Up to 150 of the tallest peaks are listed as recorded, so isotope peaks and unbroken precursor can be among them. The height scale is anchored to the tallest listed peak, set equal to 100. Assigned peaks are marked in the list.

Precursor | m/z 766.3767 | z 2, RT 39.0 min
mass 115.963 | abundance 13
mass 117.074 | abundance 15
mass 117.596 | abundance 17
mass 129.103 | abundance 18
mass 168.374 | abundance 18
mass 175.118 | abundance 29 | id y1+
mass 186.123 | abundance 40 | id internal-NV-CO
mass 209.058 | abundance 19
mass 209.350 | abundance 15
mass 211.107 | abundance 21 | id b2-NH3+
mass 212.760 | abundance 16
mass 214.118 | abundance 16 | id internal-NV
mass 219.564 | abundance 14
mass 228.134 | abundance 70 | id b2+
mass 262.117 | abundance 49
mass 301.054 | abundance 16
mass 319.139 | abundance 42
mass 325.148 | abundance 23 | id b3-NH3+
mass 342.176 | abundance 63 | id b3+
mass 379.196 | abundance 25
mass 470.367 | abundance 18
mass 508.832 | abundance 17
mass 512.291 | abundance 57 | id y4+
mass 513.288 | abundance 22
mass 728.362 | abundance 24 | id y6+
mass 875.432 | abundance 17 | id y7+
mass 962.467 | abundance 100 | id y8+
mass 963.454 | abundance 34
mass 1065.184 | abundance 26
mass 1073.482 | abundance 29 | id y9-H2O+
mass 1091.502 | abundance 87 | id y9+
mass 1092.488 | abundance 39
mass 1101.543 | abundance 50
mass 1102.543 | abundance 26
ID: LNNVESFTDTHVR
Probability correct: 99%
Modified residues: none; Elemental formula: C65H102N20O23; Theoretical neutral mass: 1530.7427 Da; Error: -2.5 ppm; Intensity explained: 53%; Source protein: DUF3386 family protein (NITMOv2_2388, A0A0K2GCX5); Stretches of unproven order: L1-N2, T8-D9, T10-V12

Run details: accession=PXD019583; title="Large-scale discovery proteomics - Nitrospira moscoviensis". The biological source of the sample is Nitrospira moscoviensis. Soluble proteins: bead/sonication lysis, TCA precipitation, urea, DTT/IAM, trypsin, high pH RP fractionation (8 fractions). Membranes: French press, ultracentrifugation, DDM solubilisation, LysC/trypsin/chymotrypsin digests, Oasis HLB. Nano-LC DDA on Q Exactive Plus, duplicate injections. Sample conditions: run type: fraction series; strain: M-1; genome: NZ_CP011801.1; material: cells; medium: NOB mineral salts medium with nitrite; setting: membrane bioreactor, steady state; extract: soluble protein fraction, high pH reversed-phase fractionated; fraction: high pH fraction 8. Digestion of the proteins employed trypsin.